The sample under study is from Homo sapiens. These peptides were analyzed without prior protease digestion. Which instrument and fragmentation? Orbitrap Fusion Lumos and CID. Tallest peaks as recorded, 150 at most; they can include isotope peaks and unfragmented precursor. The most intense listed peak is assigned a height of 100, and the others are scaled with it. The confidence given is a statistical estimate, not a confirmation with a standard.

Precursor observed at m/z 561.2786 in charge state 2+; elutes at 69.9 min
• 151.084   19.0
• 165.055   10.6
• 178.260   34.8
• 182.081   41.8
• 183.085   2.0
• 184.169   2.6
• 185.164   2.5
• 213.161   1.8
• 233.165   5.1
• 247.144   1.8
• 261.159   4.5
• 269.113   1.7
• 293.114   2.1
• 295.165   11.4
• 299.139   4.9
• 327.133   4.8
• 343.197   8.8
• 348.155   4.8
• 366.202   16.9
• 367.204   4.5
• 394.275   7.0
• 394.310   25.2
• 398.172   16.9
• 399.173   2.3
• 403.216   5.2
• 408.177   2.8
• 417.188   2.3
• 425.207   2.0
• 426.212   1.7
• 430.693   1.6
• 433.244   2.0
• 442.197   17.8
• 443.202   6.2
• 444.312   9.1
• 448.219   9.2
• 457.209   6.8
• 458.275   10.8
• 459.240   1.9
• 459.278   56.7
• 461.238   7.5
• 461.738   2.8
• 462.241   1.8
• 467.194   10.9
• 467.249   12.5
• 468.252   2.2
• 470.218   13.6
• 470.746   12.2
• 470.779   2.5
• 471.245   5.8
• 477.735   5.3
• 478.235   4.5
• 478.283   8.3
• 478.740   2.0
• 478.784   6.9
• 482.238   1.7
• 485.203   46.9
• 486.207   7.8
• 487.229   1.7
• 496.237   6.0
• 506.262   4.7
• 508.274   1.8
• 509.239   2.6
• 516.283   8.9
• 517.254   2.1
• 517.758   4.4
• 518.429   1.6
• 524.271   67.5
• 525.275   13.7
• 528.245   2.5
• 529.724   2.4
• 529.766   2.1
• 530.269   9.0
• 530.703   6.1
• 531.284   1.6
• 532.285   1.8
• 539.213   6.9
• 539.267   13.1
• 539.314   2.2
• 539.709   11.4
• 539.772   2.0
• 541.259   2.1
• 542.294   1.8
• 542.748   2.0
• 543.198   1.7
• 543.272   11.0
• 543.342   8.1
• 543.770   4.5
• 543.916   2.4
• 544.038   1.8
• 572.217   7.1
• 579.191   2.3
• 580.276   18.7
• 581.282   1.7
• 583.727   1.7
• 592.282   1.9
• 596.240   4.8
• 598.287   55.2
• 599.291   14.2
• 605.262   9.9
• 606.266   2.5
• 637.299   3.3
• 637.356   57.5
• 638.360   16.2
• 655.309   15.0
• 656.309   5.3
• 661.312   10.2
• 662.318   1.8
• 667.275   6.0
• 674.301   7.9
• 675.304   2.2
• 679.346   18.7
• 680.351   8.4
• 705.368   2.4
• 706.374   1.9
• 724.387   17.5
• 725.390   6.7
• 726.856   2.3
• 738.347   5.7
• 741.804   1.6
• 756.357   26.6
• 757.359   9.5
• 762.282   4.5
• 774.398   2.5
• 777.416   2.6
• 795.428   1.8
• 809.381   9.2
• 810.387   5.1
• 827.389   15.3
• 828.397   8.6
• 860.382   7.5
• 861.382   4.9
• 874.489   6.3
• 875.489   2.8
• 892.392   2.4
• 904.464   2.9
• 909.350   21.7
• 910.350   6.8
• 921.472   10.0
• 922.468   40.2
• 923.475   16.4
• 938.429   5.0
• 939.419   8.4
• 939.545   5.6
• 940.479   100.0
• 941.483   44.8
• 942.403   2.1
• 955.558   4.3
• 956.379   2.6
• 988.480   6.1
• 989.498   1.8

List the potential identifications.
YYASLGTALY
Certainty: secure, 99%

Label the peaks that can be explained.
b9: 940.48
y5: 524.27
y6: 637.36
b5: 598.29
b4: 485.20
b9 iso1: 941.48
y1: 182.08
b9-H2O: 922.47
b7: 756.36
b5-H2O: 580.28
y7: 724.39
y3: 366.20
b3: 398.17
b9-H2O iso1: 923.48
y6 iso1: 638.36
b8: 827.39
b6: 655.31
b5 iso1: 599.29
y5 iso1: 525.28
y4: 467.25
y2: 295.17
b4-H2O: 467.19
b7 iso1: 757.36
b8-H2O: 809.38
internal-LGTA: 343.20
b8 iso1: 828.40
b4 iso1: 486.21
a4: 457.21
y7 iso1: 725.39
b7-H2O: 738.35
b6 iso1: 656.31
b8-H2O iso1: 810.39
a2: 299.14
b2: 327.13
y5-H2O: 506.26
y3 iso1: 367.20
b6-H2O: 637.30
y8-H2O: 777.42
b3 iso1: 399.17
y4 iso1: 468.25
y1 iso1: 183.09
y8: 795.43
b5-H2O iso1: 581.28
Another precursor seems to contribute: FIPSAYPYY [z=2] - b2 261.16, y3 442.20, b5 516.28, y4 605.26, b6 679.35, y7 860.38